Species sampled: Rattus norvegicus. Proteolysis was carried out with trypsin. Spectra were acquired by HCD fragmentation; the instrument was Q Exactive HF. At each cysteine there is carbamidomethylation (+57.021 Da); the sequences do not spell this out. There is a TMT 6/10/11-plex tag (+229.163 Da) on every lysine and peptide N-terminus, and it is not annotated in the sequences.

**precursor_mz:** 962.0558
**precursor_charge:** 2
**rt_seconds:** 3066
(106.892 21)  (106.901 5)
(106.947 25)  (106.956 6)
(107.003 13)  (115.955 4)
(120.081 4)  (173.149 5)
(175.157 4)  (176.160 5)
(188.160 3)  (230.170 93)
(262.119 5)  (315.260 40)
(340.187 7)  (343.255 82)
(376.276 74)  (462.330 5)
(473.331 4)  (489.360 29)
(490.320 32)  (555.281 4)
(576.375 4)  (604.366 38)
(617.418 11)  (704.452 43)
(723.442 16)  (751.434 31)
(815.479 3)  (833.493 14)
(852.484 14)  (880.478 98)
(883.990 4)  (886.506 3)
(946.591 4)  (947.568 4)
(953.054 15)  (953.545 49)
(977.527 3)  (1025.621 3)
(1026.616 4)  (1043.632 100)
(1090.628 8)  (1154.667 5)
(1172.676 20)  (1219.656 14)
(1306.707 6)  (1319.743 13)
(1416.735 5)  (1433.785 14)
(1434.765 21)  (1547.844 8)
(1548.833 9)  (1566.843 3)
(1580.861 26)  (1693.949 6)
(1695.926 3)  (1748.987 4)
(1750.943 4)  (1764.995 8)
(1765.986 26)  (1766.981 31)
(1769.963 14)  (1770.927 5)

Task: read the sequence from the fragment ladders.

Taking the precursor at m/z 962.0558 with its charge of 2+, we get a neutral mass of 1922.097 Da.

Series: y; read from: C-terminus; start: water plus a proton (19.018):
y1 376.276: +357.258 = K(+229.16)
y2 489.360: +113.084 = L/I
y3 617.418: +128.058 = Q
y4 704.452: +87.034 = S
y5 833.493: +129.041 = E
y7 1043.632: +210.139 = a mass that would fit L/I + P
y8 1172.676: +129.044 = E
y9 1319.743: +147.067 = F
y10 1433.785: +114.042 = N
y11 1580.861: +147.076 = F
Subtract the last y ion from the whole peptide (MH+): 342.24 = L/I with the terminal +229.16

The b ions, taken from the N-terminus, build up from a proton (1.007):
b1 343.255: +342.248 = L/I with the terminal +229.16
b2 490.320: +147.065 = F
b3 604.366: +114.046 = N
b4 751.434: +147.068 = F
b5 880.478: +129.044 = E
b6 977.527: +97.049 = P
b8 1219.656: +242.129 = a mass that would fit E + L/I
b(n) 1547.844: +328.188 = unidentified residues
Gap between the last b ion and the whole peptide (MH+, less water): 357.25 = K(+229.16)

The complement of y 833.493 lies 113.09 from b 977.527: L/I

The peptide that matches is IFNFEPLESQIK, with a calculated mass of 1922.092 Da. Caveat: nothing in these steps tells L from I.

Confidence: firm, 99%
Fragment annotation: 376.276 y1, 489.360 y2, 617.418 y3, 704.452 y4, 833.493 y5, 1043.632 y7, 1172.676 y8, 1319.743 y9, 1433.785 y10, 1580.861 y11, 343.255 b1, 490.320 b2, 604.366 b3, 751.434 b4, 880.478 b5, 977.527 b6, 1219.656 b8, 1547.844 b11, 815.479 y5-H2O, 1025.621 y7-H2O, 1154.667 y8-H2O, 1416.735 b10-H2O, 315.260 a1, 462.330 a2, 576.375 a3, 723.442 a4, 852.484 a5, 953.054 parent-H2O^2, 953.545 parent-NH3^2, 262.119 internal FN, 340.187 internal EPL, 555.281 internal PLESQ, 120.081 Imm-F, 230.170 cleaved tag, 1026.616 y7-H2O iso1